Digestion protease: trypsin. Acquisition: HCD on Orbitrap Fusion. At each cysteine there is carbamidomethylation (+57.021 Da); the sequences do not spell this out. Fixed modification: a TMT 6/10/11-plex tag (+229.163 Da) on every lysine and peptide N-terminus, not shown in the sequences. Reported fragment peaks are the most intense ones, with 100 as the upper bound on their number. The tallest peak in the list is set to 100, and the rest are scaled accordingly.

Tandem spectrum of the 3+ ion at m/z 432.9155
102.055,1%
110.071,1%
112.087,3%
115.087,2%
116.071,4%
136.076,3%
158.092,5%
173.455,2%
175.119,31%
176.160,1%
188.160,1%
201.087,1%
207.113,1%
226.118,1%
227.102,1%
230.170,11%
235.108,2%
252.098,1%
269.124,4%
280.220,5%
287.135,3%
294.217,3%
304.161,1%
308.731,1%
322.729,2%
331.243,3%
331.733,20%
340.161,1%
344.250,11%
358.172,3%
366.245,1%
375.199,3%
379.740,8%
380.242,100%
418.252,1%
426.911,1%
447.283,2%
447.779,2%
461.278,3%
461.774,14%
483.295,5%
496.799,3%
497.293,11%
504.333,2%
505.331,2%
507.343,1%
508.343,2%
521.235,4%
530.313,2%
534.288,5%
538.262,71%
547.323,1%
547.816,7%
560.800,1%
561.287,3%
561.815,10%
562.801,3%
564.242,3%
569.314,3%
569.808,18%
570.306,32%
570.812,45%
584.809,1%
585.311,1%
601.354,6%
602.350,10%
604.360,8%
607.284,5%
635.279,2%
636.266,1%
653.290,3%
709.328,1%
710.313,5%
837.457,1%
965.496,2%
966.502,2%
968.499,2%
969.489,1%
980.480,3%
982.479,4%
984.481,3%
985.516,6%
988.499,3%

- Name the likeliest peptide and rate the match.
  KGN(deam)YAER
P(correct): 0.99
Competing matches: nothing close

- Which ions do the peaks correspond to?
  102.055: imm(E)
112.087: imm(R-NH3)
136.076: imm(Y)
158.092: y1-NH3
175.119: y1
201.087: internal AE
207.113: internal YA-CO
230.170: tag ion
235.108: internal YA
287.135: y2-NH3
294.217: b1 2+
304.161: y2
322.729: b2 2+
358.172: y3-NH3
375.199: y3
380.242: b3 2+
426.911: p-H2O 3+
461.774: b4 2+
497.293: b5 2+
521.235: y4-NH3
538.262: y4
561.815: b6 2+
635.279: y5-H2O
636.266: y5-NH3
653.290: y5
710.313: y6

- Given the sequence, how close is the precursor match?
  m/z calculated: 432.9153. Resulting error: +0.6 ppm.

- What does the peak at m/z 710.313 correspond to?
  The identity of the m/z 710.313 peak is y6: the last 6 residues (GNYAER), charge 1+.

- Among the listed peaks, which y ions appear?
  y1, y2, y3, y4, y5 and y6.

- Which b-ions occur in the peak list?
  b1, b2, b3, b4, b5 and b6.